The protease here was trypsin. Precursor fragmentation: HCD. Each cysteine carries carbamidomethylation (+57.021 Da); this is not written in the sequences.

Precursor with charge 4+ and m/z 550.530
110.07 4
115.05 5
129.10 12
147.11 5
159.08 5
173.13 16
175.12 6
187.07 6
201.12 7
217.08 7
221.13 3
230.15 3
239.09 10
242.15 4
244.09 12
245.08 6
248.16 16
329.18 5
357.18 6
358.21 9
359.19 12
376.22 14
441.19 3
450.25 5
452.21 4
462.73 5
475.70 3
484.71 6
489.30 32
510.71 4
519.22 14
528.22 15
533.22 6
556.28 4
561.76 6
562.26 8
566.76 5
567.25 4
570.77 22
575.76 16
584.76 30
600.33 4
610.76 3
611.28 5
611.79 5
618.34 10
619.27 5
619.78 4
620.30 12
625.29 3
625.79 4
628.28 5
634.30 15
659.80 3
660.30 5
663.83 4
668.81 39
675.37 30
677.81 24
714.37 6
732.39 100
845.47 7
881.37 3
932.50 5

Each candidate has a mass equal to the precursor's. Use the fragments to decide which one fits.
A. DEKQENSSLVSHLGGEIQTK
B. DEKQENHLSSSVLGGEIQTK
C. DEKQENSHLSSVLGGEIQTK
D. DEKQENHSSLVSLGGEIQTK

Answer: D, DEKQENHSSLVSLGGEIQTK. Matches among the b and y ions: 11 for A, 15 for B, 14 for C and 18 for D.

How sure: 0.90
Ion assignments: 110.07 (immonium H) | 115.05 (int. GG) | 129.10 (y1-H2O) | 147.11 (y1) | 159.08 (int. GE-CO) | 173.13 (int. SL-CO) | 187.07 (int. GE) | 201.12 (int. SL) | 217.08 (a2) | 230.15 (y2-H2O) | 242.15 (int. IQ) | 244.09 (int. EN) | 245.08 (b2) | 248.16 (y2) | 329.18 (y6-H2O^2) | 357.18 (int. LGGE) | 358.21 (y3-H2O) | 359.19 (y3-NH3) | 376.22 (y3) | 441.19 (b7^2) | 452.21 (b12^3) | 475.70 (b8-H2O^2) | 484.71 (b8^2) | 489.30 (y4) | 519.22 (b9-H2O^2) | 528.22 (b9^2) | 575.76 (b10-H2O^2) | 584.76 (b10^2) | 600.33 (y5-H2O) | 618.34 (y5) | 625.29 (b11-H2O^2) | 625.79 (b11-NH3^2) | 634.30 (b11^2) | 668.81 (b12-H2O^2) | 675.37 (y6) | 677.81 (b12^2) | 714.37 (y7-H2O) | 732.39 (y7) | 845.47 (y8) | 881.37 (b7) | 932.50 (y9)